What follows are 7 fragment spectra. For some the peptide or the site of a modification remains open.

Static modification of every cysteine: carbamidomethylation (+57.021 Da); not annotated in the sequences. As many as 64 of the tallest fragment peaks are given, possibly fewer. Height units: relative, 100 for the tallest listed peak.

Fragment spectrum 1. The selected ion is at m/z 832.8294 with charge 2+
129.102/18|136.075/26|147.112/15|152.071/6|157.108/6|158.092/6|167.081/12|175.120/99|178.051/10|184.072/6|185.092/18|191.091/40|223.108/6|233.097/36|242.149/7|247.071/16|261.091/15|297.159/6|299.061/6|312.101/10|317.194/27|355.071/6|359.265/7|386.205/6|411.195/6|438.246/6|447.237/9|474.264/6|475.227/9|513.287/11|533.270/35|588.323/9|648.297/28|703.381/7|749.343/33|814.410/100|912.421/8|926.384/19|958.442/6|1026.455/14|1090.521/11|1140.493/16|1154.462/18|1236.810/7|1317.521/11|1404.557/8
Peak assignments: no assignments
Suggested sequence: unassigned
Precursor neutral mass: 1663.644 Da

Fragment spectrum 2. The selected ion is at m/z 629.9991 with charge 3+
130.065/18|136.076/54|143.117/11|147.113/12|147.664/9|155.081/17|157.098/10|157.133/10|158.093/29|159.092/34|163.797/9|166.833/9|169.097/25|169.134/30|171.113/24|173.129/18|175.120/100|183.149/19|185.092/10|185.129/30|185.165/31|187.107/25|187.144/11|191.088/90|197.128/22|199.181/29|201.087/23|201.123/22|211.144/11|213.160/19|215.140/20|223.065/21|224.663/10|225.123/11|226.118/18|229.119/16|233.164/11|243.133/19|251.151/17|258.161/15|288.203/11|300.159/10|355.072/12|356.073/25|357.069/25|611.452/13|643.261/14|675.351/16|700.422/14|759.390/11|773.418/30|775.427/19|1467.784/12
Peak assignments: no assignments
Suggested sequence: no confident match
Precursor neutral mass: 1886.975 Da

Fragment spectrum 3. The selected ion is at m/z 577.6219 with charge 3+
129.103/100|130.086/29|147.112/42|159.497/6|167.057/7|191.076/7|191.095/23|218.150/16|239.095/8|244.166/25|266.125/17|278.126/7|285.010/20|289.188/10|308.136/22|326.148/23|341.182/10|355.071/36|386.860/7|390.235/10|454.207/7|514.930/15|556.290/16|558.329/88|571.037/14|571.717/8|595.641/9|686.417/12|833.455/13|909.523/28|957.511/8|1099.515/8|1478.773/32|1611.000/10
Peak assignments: no assignments
Suggested sequence: unidentified
Precursor neutral mass: 1729.844 Da

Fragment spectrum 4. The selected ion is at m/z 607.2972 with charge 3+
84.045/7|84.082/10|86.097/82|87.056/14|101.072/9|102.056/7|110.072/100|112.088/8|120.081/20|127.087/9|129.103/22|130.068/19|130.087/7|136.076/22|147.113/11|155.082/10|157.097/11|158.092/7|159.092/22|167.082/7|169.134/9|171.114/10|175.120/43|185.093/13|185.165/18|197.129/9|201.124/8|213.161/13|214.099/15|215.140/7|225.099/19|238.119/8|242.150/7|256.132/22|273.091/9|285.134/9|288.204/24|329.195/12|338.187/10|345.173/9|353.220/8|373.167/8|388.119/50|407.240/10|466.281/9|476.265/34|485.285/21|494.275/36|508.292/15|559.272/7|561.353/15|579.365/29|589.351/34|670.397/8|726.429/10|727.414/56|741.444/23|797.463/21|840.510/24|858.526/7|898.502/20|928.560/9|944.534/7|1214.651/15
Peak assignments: no assignments
Suggested sequence: none found
Precursor neutral mass: 1818.870 Da

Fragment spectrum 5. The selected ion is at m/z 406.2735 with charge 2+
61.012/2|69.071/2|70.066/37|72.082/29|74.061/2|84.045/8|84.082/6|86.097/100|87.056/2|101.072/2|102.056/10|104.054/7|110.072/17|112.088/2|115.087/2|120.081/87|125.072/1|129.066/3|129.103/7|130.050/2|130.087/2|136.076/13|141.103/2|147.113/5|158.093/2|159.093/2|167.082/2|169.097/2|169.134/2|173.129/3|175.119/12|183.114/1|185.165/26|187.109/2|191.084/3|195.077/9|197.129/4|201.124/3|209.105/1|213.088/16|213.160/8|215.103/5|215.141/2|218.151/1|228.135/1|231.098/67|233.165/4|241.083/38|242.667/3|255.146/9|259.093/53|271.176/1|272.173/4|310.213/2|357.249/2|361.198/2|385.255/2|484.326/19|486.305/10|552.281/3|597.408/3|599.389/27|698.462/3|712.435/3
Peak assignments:
70.07: imm P
72.08: imm V
74.06: imm T
86.10: imm L/I
112.09: imm R-NH3
158.09: y(1)-NH3
175.12: y(1)
185.17: a(2)
213.16: b(2)
255.15: y(2)-NH3
272.17: y(2)
385.26: y(3)
486.31: y(4)
599.39: y(5)
698.46: y(6)
Suggested sequence: IVLTLPR, probability 90%
Elemental formula: C38H70N10O9 | Explained intensity: 38% | Precursor neutral mass: 810.532 Da

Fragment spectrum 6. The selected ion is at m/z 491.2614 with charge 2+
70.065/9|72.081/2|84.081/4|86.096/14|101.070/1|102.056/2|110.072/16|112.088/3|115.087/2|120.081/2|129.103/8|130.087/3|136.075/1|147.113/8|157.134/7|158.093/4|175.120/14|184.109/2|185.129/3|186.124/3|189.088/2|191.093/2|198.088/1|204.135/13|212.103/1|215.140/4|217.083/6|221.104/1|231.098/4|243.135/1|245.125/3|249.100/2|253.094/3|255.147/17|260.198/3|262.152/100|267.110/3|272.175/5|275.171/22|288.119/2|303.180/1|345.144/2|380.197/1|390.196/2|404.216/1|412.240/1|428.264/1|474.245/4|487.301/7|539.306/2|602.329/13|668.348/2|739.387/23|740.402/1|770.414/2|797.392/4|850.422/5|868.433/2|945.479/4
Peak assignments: no assignments
Suggested sequence: none found
Precursor neutral mass: 980.508 Da

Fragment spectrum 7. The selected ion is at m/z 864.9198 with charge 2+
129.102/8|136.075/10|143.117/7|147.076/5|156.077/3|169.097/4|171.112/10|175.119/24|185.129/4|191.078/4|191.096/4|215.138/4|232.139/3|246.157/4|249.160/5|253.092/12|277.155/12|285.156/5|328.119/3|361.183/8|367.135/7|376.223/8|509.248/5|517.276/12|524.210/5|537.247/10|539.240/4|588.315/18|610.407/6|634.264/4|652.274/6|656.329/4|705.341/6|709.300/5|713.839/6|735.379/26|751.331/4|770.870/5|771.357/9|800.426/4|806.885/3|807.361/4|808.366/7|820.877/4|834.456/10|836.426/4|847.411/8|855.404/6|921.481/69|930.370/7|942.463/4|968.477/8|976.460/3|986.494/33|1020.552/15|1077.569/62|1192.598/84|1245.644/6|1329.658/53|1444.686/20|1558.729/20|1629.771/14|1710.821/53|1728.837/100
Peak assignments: no assignments
Suggested sequence: no reliable match
Precursor neutral mass: 1727.825 Da

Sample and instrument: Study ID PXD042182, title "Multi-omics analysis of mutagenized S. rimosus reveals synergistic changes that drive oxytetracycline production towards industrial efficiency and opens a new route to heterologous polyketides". The sample was taken from Streptomyces rimosus subsp. rimosus. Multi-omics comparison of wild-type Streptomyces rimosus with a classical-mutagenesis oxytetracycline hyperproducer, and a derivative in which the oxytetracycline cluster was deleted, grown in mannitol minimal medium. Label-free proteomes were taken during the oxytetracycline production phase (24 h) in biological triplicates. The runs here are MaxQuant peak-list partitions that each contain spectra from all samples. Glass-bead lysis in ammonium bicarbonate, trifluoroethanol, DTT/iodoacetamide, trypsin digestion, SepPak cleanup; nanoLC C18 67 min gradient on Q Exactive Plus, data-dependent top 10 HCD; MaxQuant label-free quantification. Digestion: trypsin. Note that fragments of known charge are reported as if singly charged.